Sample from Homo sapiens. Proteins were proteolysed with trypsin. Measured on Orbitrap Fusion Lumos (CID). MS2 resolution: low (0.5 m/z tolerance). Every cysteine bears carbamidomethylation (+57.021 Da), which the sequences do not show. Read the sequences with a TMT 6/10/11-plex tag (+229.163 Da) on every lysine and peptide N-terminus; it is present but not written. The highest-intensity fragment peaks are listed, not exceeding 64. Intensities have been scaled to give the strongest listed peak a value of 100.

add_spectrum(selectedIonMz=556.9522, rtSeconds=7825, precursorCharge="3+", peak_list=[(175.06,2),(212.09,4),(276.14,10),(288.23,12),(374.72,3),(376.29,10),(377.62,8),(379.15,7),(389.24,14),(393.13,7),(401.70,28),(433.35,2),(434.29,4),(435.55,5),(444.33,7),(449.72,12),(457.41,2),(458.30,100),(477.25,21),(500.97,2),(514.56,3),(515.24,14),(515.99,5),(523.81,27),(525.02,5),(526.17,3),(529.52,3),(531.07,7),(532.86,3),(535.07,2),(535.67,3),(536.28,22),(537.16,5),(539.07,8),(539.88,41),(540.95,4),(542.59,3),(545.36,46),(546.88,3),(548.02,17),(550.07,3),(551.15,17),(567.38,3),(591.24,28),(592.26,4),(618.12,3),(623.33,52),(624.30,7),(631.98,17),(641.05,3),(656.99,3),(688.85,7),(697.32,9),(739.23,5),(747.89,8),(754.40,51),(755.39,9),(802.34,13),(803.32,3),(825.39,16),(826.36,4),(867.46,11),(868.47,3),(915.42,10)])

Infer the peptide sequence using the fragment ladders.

The 3+ precursor at m/z 556.9522 corresponds to a neutral mass of 1667.835 Da.

y series, reading in from the C-terminus, initial value water plus a proton (19.018):
y1 175.06: +156.04 = R
y2 276.14: +101.08 = T
y3 389.24: +113.10 = L/I
y4 536.28: +147.04 = F
y5 623.33: +87.05 = S
y6 754.40: +131.07 = M
y7 867.46: +113.06 = L/I
MH+ exceeds the last y ion by 801.38, corresponding to a gap of unknown composition

Beginning at a proton (1.007), read the b ions from the N-terminus:
b2 477.25: +476.24 = tentatively C(+57.02) + S, after taking off the terminal +229.16, order unknown
b3 591.24: +113.99 = N
b5 802.34: +211.10 = tentatively N + P, order unknown
b6 915.42: +113.08 = L/I

Putting the steps together: <gap 476.24>N<gap 211.10>LMSFLTR. This is not a full sequence. Leu and Ile weigh the same, so both are written L.

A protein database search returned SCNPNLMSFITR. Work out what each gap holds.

[TMT6plex]-SC[Carbamidomethyl] weighs 476.226, for the gap of 476.24.
PN weighs 211.096, for the gap of 211.10.
Total: 1667.833 Da calculated, 1667.835 Da from the precursor.

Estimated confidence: high
Interpreted peaks: {"175.06": "y1", "276.14": "y2", "377.62": "y6^2+", "389.24": "y3", "401.70": "b5^2+", "434.29": "y7^2+", "458.30": "b6^2+", "477.25": "b2", "523.81": "b7^2+", "536.28": "y4", "537.16": "y4 13C", "539.88": "y9^2+", "551.15": "precursor-H2O^3+", "567.38": "b8^2+", "591.24": "b3", "592.26": "b3 13C", "623.33": "y5", "624.30": "y5 13C", "631.98": "b9-H2O^2+", "697.32": "b10^2+", "747.89": "b11^2+", "754.40": "y6", "755.39": "y6 13C", "802.34": "b5", "803.32": "b5 13C", "867.46": "y7", "868.47": "y7 13C", "915.42": "b6"}